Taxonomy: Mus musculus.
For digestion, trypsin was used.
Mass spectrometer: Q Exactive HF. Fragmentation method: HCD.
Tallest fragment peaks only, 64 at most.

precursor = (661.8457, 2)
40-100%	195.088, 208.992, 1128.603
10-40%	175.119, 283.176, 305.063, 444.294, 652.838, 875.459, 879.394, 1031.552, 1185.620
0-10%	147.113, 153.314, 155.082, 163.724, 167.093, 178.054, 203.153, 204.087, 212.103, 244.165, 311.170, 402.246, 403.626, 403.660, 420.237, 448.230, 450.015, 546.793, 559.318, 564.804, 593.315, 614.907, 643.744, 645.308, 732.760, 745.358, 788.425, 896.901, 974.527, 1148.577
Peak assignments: {"y1 +R": 175.119, "y4 +VAV": 444.294, "y5 +D": 559.318, "y7 +TQ": 788.425, "y8 +S": 875.459, "y9 +V": 974.527, "y10 +G": 1031.552, "y11 +P": 1128.603, "y11++": 564.804, "y12 +G": 1185.620, "y12++": 593.315, "b2 +HG": 195.088, "b5 +PGV": 448.230, "b9": 879.394, "b12 +VAV": 1148.577, "a2": 167.093, "a5": 420.237, "parent-H2O++": 652.838, "internal-GP": 155.082, "internal-GPG": 212.103, "internal-GPGV": 311.170}
Rank 1: HGPGVSTQDVAVR
Match confidence: 99%
Other candidates: nothing close
PTMs: none | Molecular formula: C55H91N19O19 | Calculated monoisotopic mass: 1321.6739 Da | Precursor error: +2.3 ppm | Intensity explained: 62% | From protein: Neogenin (Neo1, P97798) | Species: Mus musculus